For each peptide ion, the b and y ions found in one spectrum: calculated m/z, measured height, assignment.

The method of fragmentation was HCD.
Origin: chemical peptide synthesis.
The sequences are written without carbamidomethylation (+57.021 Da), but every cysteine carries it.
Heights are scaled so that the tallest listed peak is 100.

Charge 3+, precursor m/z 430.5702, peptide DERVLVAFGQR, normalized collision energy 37
175.119 | 34 y(1)
180.603 | 1 y(3)^2+
201.093 | 2 b(3)^2+
245.077 | 3 b(2)
250.627 | 2 b(4)^2+
254.137 | 8 y(4)^2+
289.656 | 1 y(5)^2+
303.178 | 9 y(2)
307.169 | 2 b(5)^2+
356.703 | 1 b(6)^2+
360.199 | 100 y(3)
401.178 | 45 b(3)
500.246 | 56 b(4)
507.267 | 86 y(4)
523.317 | 2 y(9)^2+
578.305 | 83 y(5)
613.330 | 87 b(5)
677.373 | 13 y(6)
712.399 | 29 b(6)
783.436 | 12 b(7)
790.457 | 1 y(7)

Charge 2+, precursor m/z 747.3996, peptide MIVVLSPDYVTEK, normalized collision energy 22
147.113 | 1 y(1)
245.132 | 39 b(2)
276.155 | 1 y(2)
344.200 | 50 b(3)
377.203 | 5 y(3)
443.269 | 45 b(4)
476.271 | 2 y(4)
526.269 | 3 y(9)^2+
556.353 | 29 b(5)
575.803 | 2 y(10)^2+
625.337 | 15 y(11)^2+
639.335 | 2 y(5)
643.385 | 14 b(6)
681.879 | 1 y(12)^2+
851.415 | 50 y(7)
938.447 | 100 y(8)
1018.528 | 1 b(9)
1051.531 | 65 y(9)
1117.596 | 2 b(10)
1150.599 | 40 y(10)
1249.667 | 29 y(11)
1347.687 | 1 b(12)
1362.751 | 1 y(12)

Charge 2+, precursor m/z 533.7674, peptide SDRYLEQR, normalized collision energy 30
175.119 | 24 y(1)
203.066 | 5 b(2)
303.178 | 44 y(2)
359.167 | 13 b(3)
382.682 | 1 b(6)^2+
432.220 | 12 y(3)
432.738 | 100 y(6)^2+
490.251 | 3 y(7)^2+
522.231 | 3 b(4)
545.304 | 15 y(4)
635.315 | 13 b(5)
708.367 | 27 y(5)
764.357 | 50 b(6)
892.416 | 22 b(7)